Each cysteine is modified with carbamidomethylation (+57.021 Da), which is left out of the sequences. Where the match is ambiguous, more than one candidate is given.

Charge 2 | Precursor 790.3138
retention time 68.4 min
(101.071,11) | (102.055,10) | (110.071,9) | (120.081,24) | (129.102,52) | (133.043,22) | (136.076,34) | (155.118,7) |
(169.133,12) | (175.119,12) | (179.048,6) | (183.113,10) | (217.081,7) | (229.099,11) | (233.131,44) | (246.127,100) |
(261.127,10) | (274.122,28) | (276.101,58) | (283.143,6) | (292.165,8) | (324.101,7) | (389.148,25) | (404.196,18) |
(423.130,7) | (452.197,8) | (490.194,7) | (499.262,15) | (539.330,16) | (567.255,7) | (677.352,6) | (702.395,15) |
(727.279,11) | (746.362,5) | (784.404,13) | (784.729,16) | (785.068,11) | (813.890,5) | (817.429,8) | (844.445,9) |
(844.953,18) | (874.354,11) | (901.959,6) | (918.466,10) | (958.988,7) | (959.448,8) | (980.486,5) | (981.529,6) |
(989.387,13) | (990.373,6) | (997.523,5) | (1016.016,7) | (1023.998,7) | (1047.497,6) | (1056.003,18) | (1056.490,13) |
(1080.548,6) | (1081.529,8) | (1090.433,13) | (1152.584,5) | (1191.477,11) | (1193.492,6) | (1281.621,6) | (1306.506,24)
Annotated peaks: 179.048 [y1], 276.101 [y2], 404.196 [y3], 567.255 [y4], 874.354 [y6], 989.387 [y7], 1090.433 [y8], 1191.477 [y9], 1306.506 [y10], 274.122 [b2], 389.148 [b3], 490.194 [b4], 133.043 [a1], 246.127 [a2], 217.081 [internal-DT], 292.165 [internal-YK], 324.101 [internal-CY], 423.130 [internal-DFC], 452.197 [internal-CYK], 120.081 [Imm-F], 136.076 [Imm-Y]
Shortlist:
1. CLDTTDFCYKPC [near certain]
Elemental formula: C66H98N16O23S3
Calculated monoisotopic mass: 1578.6153 Da
Mass error: -1.4 ppm
Cleavages seen: 9 of 11
Measured neutral mass: 1578.613 Da
Order not shown by the fragments: C1-L2, F7-C8

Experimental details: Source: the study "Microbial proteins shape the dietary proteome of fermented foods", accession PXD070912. Sample details: material: tempeh; extract: SDS lysate, S-Trap tryptic peptides. Proteins were subjected to digestion with trypsin. The instrument in this experiment was Orbitrap Exploris 480; ions were fragmented by HCD.